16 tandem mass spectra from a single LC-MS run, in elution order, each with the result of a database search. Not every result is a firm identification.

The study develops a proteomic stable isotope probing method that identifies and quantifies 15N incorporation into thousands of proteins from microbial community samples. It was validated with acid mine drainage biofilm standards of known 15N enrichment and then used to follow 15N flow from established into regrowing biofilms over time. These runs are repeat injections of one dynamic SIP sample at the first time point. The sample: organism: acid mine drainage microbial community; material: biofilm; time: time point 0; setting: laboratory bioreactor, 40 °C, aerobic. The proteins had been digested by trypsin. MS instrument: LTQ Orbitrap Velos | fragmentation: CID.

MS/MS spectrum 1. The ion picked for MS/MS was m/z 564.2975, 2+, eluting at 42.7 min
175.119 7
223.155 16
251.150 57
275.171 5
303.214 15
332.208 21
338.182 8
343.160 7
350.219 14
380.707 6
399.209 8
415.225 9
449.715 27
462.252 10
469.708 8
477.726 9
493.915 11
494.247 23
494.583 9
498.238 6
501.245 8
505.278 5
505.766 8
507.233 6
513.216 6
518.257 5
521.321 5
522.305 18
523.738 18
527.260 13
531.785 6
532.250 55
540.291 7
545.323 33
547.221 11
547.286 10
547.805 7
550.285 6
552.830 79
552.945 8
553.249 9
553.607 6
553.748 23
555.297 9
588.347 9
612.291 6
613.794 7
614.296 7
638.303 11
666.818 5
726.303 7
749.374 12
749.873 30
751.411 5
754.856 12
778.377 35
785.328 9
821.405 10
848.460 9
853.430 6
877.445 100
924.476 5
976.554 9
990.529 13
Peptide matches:
- HLVSGEMVAGK (99%)
Peaks accounted for:
877.445: y9
251.150: b2
778.377: y8
332.208: b3-H2O
223.155: a2
350.219: b3
990.529: y10
555.297: precursor-H2O 2+
853.430: b8
505.278: y5
275.171: y3

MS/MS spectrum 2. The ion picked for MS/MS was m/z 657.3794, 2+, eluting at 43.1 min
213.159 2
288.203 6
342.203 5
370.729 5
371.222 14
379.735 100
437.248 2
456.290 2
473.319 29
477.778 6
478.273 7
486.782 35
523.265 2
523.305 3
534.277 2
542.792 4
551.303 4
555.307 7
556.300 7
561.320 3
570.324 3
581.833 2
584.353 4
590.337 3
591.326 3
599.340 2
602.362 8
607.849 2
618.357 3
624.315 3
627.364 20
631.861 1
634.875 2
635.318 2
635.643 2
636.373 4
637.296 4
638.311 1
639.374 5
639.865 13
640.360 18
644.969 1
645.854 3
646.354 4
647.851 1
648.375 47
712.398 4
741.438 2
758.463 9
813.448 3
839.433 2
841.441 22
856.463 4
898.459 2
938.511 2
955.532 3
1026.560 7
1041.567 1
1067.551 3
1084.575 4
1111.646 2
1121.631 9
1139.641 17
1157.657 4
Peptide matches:
- VLEVDRQ[Deamidated]GKIR (99%)
Peaks accounted for:
379.735: y6 2+
648.375: precursor-H2O 2+
486.782: y8 2+
473.319: y4
841.441: b7
1139.641: b10
371.222: y6-NH3 2+
758.463: y6
1121.631: b10-H2O
602.362: y5
556.300: b5
478.273: y8-NH3 2+
1026.560: b9
477.778: y8-H2O 2+
288.203: y2
342.203: b3
551.303: y9 2+
542.792: y9-NH3 2+
712.398: b6
1084.575: y9-NH3
856.463: y7-NH3
570.324: b10 2+
561.320: b10-H2O 2+
955.532: y8-NH3
813.448: a7
741.438: y6-NH3
213.159: b2
437.248: y7 2+
456.290: y4-NH3
607.849: y10 2+
1111.646: a10
898.459: b8

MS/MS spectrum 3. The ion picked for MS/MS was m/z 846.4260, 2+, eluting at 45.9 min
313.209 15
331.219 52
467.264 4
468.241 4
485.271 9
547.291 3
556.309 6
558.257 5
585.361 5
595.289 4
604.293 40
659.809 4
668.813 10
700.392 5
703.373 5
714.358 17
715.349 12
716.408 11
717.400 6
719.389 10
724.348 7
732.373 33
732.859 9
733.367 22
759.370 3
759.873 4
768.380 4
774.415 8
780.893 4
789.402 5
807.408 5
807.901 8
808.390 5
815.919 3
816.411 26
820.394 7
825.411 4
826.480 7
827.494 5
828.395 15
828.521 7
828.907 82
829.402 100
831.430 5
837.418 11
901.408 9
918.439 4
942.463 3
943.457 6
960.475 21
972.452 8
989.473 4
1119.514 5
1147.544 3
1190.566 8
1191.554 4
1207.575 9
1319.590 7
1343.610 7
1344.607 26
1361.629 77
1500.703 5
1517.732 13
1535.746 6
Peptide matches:
- NLKEAFAGESQAN[Deamidated]RR (99%)
Peaks accounted for:
1361.629: b13
331.219: y2
604.293: y11 2+
732.373: y6
1344.607: b13-NH3
960.475: b9
714.358: y6-H2O
313.209: y2-H2O
1517.732: b14
715.349: y6-NH3
837.418: precursor-H2O 2+
668.813: y12 2+
732.859: y13 2+
901.408: y8-NH3
485.271: b4
1207.575: y11
972.452: y9-NH3
774.415: b7
724.348: y13-NH3 2+
1319.590: y12-NH3
1343.610: b13-H2O
556.309: b5
943.457: b9-NH3
789.402: y14 2+
1119.514: y10-NH3
1500.703: b14-NH3
703.373: b6
831.430: b8
989.473: y9
918.439: y8
595.289: y11-H2O 2+
467.264: b4-H2O
468.241: b4-NH3
780.893: y14-NH3 2+
659.809: y12-H2O 2+
759.873: b14 2+ isotope
759.370: b14 2+
942.463: b9-H2O

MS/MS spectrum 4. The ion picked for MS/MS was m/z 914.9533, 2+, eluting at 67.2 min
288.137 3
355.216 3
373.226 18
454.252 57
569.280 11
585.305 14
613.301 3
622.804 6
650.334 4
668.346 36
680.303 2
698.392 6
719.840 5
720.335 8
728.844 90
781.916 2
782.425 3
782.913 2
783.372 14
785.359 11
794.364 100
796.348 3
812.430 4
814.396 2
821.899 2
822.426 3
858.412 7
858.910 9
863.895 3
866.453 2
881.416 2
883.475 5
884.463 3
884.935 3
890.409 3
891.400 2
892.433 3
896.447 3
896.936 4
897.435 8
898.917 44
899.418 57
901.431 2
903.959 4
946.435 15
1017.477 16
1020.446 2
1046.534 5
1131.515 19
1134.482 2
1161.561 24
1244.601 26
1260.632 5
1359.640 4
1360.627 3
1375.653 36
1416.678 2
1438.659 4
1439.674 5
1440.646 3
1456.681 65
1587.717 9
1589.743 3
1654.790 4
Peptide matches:
- IKMPDLNAYDVN[Deamidated]HAAR (99%)
Peaks accounted for:
794.364: y14 2+
728.844: y13 2+
1456.681: y13
454.252: y4
668.346: y6
1375.653: b12
1244.601: y11
1161.561: b10
1131.515: y10
373.226: b3
1017.477: y9
946.435: y8
783.372: y7
585.305: b5
569.280: y5
785.359: y14-H2O 2+
858.910: y15 2+ isotope
1587.717: y14
720.335: y13-NH3 2+
858.412: y15 2+
698.392: b6
622.804: y11 2+
1260.632: b11
883.475: b8
719.840: y13-H2O 2+
1439.674: y13-H2O isotope
1046.534: b9
1438.659: y13-H2O
812.430: b7
1359.640: y12
1654.790: b15
355.216: b3-H2O

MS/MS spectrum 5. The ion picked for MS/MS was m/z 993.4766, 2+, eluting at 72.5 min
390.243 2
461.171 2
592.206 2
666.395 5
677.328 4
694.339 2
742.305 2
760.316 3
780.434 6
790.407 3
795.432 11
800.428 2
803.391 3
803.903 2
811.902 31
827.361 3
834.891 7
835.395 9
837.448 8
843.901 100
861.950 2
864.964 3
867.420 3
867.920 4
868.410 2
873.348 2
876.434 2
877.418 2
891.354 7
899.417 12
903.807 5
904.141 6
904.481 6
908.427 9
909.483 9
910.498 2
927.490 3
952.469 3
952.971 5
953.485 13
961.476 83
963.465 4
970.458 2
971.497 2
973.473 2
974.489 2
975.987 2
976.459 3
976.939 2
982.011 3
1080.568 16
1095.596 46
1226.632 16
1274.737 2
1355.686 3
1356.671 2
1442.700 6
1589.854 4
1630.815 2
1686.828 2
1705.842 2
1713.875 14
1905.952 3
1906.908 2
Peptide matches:
- AVQ[Deamidated]PM[Oxidation]SQ[Deamidated]MPAFNYLSKR (98%)
Peaks accounted for:
843.901: y14 2+
961.476: precursor-CH4SO 2+
1095.596: y9
811.902: y14-CH4SO 2+
1226.632: y10
899.417: y15-H2O 2+
908.427: y15 2+
909.483: y7-H2O
835.395: y14-NH3 2+
891.354: b8
834.891: y14-H2O 2+
780.434: y6
1442.700: y12
666.395: y5
760.316: b7
827.361: b8-CH4SO
927.490: y7
1355.686: y11
742.305: b7-H2O
592.206: internal PM[Oxidation]SQ[Deamidated]M
1686.828: y14
873.348: b8-H2O
390.243: y3
461.171: internal Q[Deamidated]PM[Oxidation]S

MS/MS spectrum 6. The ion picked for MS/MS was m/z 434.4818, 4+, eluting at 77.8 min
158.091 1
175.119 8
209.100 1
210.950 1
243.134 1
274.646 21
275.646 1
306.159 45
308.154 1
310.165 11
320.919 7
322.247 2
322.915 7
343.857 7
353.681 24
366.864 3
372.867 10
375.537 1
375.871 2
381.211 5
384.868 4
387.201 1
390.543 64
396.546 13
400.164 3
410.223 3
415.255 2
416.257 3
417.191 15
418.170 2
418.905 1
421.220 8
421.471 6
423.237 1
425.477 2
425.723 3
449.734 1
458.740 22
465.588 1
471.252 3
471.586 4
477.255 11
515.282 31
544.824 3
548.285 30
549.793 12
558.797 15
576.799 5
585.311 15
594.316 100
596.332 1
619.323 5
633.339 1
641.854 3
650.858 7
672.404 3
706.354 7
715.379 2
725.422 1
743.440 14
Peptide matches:
- KKGN[Deamidated]TGQ[Deamidated]SLLSALEMR (80%)
- something else (20%)
Peaks accounted for:
594.316: b12 2+
306.159: y2
515.282: b10 2+
548.285: y4
353.681: y6 2+
458.740: b9 2+
274.646: y4 2+
585.311: b12-H2O 2+
558.797: b11 2+
417.191: y3-H2O
396.546: b12 3+
549.793: b11-H2O 2+
477.255: b14 3+
310.165: y5 2+
372.867: b11 3+
175.119: y1
706.354: y6
650.858: b13 2+
343.857: b10 3+
619.323: y5
641.854: b13-H2O 2+
410.223: y7 2+
418.170: y3-NH3
715.379: b14 2+
209.100: y3-H2O 2+
243.134: internal LE
449.734: b9-H2O 2+
158.091: y1-NH3

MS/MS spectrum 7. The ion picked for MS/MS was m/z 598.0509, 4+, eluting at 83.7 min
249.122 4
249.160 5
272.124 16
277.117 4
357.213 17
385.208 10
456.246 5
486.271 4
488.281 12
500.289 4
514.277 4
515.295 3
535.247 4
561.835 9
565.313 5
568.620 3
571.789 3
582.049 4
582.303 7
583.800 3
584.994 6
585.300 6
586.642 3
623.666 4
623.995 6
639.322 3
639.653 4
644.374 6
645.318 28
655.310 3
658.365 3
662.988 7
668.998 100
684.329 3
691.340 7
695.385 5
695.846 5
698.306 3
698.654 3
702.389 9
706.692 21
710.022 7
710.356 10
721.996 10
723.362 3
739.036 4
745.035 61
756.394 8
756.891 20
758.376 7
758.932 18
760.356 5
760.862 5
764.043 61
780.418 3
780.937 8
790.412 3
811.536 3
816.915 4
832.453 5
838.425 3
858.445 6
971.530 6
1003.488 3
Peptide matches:
- VGDIAETAIQ[Deamidated]TFN[Deamidated]GNKVHLGM[Oxidation]R (95%)
Peaks accounted for:
668.998: y18 3+
764.043: y21 3+
745.035: y20 3+
645.318: y11 2+
706.692: y19 3+
357.213: a4
272.124: b3
385.208: b4
582.303: precursor-CH4SO 4+ isotope
695.846: y12 2+
456.246: b5
816.915: y14 2+
249.122: internal TF
514.277: y9 2+
582.049: precursor-CH4SO 4+
568.620: y15 3+
571.789: y10 2+

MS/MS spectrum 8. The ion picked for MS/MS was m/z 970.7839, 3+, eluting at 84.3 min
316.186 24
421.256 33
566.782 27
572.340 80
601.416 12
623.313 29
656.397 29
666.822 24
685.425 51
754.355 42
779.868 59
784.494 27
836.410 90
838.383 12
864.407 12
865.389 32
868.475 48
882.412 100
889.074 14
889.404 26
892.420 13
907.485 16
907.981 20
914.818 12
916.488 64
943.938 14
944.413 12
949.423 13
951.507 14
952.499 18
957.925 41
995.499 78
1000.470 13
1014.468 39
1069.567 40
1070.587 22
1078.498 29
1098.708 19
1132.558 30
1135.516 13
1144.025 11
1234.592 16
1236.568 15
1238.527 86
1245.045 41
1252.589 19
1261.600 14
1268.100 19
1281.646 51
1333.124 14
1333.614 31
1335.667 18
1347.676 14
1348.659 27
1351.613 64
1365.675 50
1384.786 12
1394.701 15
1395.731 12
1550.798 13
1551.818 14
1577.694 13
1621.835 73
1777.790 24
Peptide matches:
- IMMSNNFREDLPEAEHIQMSDFVR with an M+1 precursor (90%)
Peaks accounted for:
882.412: y7
836.410: y14 2+
1238.527: b10
995.499: y8
1351.613: b11
779.868: y13 2+
754.355: y6
957.925: b16 2+
1245.045: b21 2+
1014.468: b17 2+
421.256: y3
865.389: y7-NH3
1333.614: b11-H2O
1132.558: y9
1078.498: b18 2+
623.313: y5
566.782: y9 2+
889.404: b15 2+
1777.790: b15
666.822: y11 2+
889.074: y22 3+
1261.600: y10
949.423: b16-NH3 2+
1577.694: b13
864.407: y7-H2O
1144.025: b19 2+

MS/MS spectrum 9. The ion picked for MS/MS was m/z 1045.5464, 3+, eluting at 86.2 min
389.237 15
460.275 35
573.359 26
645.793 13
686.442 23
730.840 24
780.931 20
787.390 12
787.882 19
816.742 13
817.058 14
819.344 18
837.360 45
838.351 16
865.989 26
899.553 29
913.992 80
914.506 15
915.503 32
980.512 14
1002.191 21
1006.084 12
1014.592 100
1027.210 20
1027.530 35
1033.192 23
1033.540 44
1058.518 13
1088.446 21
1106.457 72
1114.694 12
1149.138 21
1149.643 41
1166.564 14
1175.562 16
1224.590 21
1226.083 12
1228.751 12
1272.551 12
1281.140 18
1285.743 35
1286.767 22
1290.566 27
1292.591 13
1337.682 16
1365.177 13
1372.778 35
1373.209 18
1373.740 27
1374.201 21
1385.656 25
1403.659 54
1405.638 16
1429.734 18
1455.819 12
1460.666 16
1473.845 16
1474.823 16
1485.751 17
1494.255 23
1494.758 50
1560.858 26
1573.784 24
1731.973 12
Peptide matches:
- EMEAYGRPGDLAIGLSTSGNSKNVLLALEK with an M+1 precursor (99%)
Peaks accounted for:
1014.592: y20 2+
1106.457: b10
1403.659: b13
1494.758: b29 2+ isotope
837.360: b7
1149.643: y23 2+ isotope
1372.778: y13
460.275: y4
1285.743: y12
915.503: y27 3+
899.553: y8
1290.566: b12
865.989: y17 2+
1560.858: y15
573.359: y5
1385.656: b13-H2O
1573.784: b15
730.840: b14 2+
686.442: y6
1494.255: b29 2+
1088.446: b10-H2O
1224.590: b24 2+
1002.191: y29 3+
1149.138: y23 2+
780.931: y15 2+
1429.734: b28 2+
1373.209: b27 2+
819.344: b7-H2O
1281.140: b25 2+
1485.751: b29-NH3 2+
1460.666: b14
1473.845: y14
1337.682: b26 2+
389.237: y3
1166.564: b23-NH3 2+
645.793: b12 2+
787.390: b15 2+
1272.551: b12-H2O
1006.084: y20-NH3 2+
1455.819: y14-H2O
1114.694: y10

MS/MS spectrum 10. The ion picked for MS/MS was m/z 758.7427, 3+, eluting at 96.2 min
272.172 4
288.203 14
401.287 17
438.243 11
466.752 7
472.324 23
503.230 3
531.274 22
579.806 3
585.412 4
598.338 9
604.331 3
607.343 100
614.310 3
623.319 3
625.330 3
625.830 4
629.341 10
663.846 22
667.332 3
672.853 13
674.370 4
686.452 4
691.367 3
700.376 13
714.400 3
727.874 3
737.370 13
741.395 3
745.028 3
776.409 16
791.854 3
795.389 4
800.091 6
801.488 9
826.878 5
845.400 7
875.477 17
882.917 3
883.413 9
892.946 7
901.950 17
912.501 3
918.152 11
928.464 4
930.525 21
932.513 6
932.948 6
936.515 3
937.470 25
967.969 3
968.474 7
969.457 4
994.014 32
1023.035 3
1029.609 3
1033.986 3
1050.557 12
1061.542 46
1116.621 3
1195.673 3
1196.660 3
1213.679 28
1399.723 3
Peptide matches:
- RFQ[Deamidated]PVFVGEPSVEDTIAILR (95%)
Peaks accounted for:
607.343: y11 2+
1061.542: b9
994.014: b18 2+
1213.679: y11
937.470: b17 2+
472.324: y4
531.274: b9 2+
663.846: b12-H2O 2+
930.525: y8
875.477: b7
901.950: b16 2+
401.287: y3
776.409: b6
288.203: y2
737.370: b13 2+
672.853: b12 2+
700.376: y13 2+
1050.557: b19 2+
438.243: b7 2+
629.341: b5
801.488: y7
598.338: y11-H2O 2+
466.752: b8 2+
845.400: b15 2+
892.946: b16-H2O 2+
585.412: y5
686.452: y6
928.464: b17-H2O 2+
691.367: y13-H2O 2+
623.319: b11 2+
1195.673: y11-H2O
1399.723: y13
579.806: b10 2+
741.395: y14-NH3 2+
614.310: b11-H2O 2+
1116.621: y10
1196.660: y11-NH3

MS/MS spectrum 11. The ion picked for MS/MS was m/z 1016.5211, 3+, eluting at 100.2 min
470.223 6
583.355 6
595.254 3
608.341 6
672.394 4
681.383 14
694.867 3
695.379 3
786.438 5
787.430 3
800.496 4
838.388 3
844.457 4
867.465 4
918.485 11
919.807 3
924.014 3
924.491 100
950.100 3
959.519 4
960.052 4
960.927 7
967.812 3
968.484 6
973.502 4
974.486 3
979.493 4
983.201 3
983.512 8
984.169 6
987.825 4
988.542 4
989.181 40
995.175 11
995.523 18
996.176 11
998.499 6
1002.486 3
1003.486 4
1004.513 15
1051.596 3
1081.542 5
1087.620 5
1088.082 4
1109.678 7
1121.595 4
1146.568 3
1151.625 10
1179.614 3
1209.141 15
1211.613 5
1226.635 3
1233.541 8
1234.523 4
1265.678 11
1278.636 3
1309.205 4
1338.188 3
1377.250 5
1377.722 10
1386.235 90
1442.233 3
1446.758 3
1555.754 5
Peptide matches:
- QM[Oxidation]PGSLDQ[Deamidated]ALAALEKDHDFLLKGGVFTK with an M+1 precursor (75%)
- Q[Deamidated]M[Oxidation]PGSLDQ[Deamidated]ALAALEKDHDFLLKGGVFTK (10%)
Peaks accounted for (top candidate):
924.491: y26 3+
1386.235: y26 2+
1209.141: y22 2+
681.383: y12 2+
1265.678: y23 2+
1151.625: y21 2+
1377.722: y26-NH3 2+
1109.678: y10
960.927: b18-NH3 2+
608.341: y6
470.223: internal PGSLD
1377.250: y26-H2O 2+
1211.613: b22-NH3 2+
959.519: y17 2+
867.465: y15 2+
973.502: y27 3+
1309.205: y24 2+
1442.233: b27-NH3 2+
924.014: y16 2+
1051.596: y19 2+

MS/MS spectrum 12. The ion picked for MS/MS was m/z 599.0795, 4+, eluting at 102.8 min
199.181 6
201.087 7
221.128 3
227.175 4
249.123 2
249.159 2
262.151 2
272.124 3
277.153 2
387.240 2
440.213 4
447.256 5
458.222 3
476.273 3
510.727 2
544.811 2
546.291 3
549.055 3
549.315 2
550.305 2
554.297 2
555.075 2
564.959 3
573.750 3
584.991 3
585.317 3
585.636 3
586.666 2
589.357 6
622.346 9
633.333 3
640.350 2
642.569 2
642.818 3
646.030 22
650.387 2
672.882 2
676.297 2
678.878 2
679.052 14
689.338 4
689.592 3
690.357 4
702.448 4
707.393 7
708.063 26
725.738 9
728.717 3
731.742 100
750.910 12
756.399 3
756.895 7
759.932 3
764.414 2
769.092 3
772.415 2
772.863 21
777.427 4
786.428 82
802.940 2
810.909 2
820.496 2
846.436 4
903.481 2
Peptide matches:
- AQ[Deamidated]ASVAPTDHSLKEAIALIQ[Deamidated]SLK (85%)
- something else (15%)
Peaks accounted for:
731.742: y21 3+
708.063: y20 3+
646.030: y18 3+
679.052: y19 3+
622.346: y17 3+
201.087: b2
589.357: y5
199.181: internal LI-CO
702.448: y6
440.213: b5-H2O
846.436: b17 2+
227.175: internal LI
272.124: b3
458.222: b5
476.273: y4
549.055: y21 4+
810.909: b16 2+
387.240: y7 2+

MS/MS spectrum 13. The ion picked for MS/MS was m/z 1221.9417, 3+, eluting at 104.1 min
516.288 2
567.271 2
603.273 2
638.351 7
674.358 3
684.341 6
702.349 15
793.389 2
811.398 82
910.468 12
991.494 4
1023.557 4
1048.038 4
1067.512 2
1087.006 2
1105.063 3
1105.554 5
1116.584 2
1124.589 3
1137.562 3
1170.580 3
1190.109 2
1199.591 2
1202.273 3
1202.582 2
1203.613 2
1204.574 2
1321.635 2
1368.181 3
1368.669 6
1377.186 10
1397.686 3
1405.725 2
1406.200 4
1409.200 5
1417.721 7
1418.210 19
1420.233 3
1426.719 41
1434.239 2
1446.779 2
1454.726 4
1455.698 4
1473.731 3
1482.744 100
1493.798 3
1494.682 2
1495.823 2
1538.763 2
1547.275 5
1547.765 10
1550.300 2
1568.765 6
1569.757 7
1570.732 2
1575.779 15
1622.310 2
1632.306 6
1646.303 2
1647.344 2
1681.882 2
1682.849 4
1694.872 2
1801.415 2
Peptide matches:
- MAGIGGQ[Deamidated]GVVTASHILSNGMVINGGESTLVPFFGSEK with an M+1 precursor (45%)
- MAGIGGQGVVTASHILSN[Deamidated]GMVIN[Deamidated]GGESTLVPFFGSEK (15%)
- MAGIGGQGVVTASHILSNGMVIN[Deamidated]GGESTLVPFFGSEK with an M+1 precursor (15%)
- MAGIGGQ[Deamidated]GVVTASHILSNGMVIN[Deamidated]GGESTLVPFFGSEK (10%)
- something else (15%)
Peaks accounted for (top candidate):
811.398: y7
1426.719: b30 2+
1418.210: b30-NH3 2+
910.468: y8
1377.186: b29 2+
1417.721: b30-H2O 2+
1569.757: y15 isotope
1368.669: b29-NH3 2+
1568.765: y15
1023.557: y9
991.494: b21 2+
1454.726: y14
1048.038: b22 2+
1493.798: b16
1397.686: y13
1124.589: y10
1105.063: b23 2+
1368.181: b29-H2O 2+
793.389: y7-H2O
1694.872: b18
1622.310: b33 2+
567.271: y5
1190.109: y23-NH3 2+

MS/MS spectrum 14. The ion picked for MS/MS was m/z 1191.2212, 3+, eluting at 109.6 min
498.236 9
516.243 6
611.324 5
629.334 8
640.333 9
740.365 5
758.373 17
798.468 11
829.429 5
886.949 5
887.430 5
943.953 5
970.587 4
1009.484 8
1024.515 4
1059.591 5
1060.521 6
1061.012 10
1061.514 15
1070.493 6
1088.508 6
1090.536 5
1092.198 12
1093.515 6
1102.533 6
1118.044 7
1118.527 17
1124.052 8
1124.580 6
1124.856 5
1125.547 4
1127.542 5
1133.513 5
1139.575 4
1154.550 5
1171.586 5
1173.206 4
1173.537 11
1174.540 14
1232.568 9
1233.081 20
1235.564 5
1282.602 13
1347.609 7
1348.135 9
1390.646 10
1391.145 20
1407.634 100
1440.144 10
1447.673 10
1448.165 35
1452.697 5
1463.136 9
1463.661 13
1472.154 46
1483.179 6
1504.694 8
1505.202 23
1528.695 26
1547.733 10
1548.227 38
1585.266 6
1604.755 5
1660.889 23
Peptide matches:
- SSSTISIDSEVTQDSFNN[Deamidated]GIVHEITTMELAGMR with an M+1 precursor (85%)
- something else (15%)
Peaks accounted for:
1548.227: y28 2+
1448.165: b27 2+
1505.202: y27 2+ isotope
1391.145: y25 2+ isotope
1233.081: y22 2+
1118.527: y20 2+
1061.514: y19 2+ isotope
1282.602: y23 2+
1173.537: y21-H2O 2+
1390.646: y25 2+
1061.012: y19 2+
1504.694: y27 2+
1009.484: y9
1088.508: b11-H2O
943.953: y17 2+
886.949: y16 2+
1604.755: b30 2+
829.429: y15 2+

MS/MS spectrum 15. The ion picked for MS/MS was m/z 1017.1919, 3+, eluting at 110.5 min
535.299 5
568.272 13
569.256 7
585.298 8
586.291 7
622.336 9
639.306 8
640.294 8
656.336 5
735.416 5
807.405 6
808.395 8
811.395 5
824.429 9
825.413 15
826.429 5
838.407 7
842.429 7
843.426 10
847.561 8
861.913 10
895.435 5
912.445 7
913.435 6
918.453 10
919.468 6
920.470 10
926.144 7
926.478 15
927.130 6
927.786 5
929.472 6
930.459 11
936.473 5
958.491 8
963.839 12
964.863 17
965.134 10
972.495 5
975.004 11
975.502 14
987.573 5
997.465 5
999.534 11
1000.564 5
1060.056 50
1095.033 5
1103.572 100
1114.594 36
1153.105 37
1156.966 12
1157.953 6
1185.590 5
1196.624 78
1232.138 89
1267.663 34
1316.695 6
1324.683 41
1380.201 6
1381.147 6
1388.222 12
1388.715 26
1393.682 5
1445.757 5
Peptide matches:
- SALQNAASVSGLLLTTEVM[Oxidation]ICDIPEKEAK with an M+2 precursor (90%)
Peaks accounted for:
1103.572: y20 2+
1232.138: y23 2+
1196.624: y22 2+
1060.056: y19 2+
1324.683: y25 2+
1153.105: y21 2+
1267.663: y24 2+
1388.715: y26 2+
825.413: b9-NH3
926.478: y26 3+ isotope
975.502: y17 2+ isotope
568.272: b6-NH3
963.839: y27 3+
975.004: y17 2+
843.426: b9 isotope
918.453: y16 2+
861.913: y15 2+
824.429: b9-H2O
585.298: b6
639.306: b7-NH3
926.144: y26 3+
842.429: b9
912.445: b10-NH3
929.472: b10
1380.201: y26-NH3 2+
656.336: b7
811.395: y14 2+

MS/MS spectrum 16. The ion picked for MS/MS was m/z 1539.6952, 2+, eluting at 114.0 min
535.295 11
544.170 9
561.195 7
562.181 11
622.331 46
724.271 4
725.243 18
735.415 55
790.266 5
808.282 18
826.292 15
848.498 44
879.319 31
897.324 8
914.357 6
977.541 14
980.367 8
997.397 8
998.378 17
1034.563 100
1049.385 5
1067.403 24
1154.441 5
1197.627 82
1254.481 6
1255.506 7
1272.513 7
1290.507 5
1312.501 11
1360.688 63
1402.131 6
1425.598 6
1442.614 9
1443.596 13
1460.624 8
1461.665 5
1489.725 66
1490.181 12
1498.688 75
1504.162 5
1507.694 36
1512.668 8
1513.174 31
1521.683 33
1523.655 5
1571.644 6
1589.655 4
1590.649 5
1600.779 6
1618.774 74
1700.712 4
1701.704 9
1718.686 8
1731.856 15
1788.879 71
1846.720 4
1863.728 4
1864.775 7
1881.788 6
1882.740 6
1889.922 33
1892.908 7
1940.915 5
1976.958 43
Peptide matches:
- QM[Oxidation]STN[Deamidated]YTATSSTGLQ[Deamidated]EYYGEILSNVFR (75%)
- Q[Deamidated]M[Oxidation]STNYTATSSTGLQ[Deamidated]EYYGEILSNVFR (15%)
Peaks accounted for (top candidate):
1034.563: y9
1197.627: y10
1618.774: y13
1788.879: y15
1489.725: y12
1360.688: y11
735.415: y6
622.331: y5
848.498: y7
1976.958: y17
1507.694: precursor-CH4SO 2+
1889.922: y16
725.243: b6-NH3
998.378: b9-NH3
826.292: b7-NH3
1731.856: y14
977.541: y8
1443.596: b14-NH3
562.181: b5-NH3
535.295: y4
1442.614: b14-H2O
1460.624: b14
997.397: b9-H2O
897.324: b8-NH3
1272.513: b12-H2O
561.195: b5-H2O
1571.644: b15-H2O
914.357: b8
1590.649: b15 isotope
1290.507: b12
1589.655: b15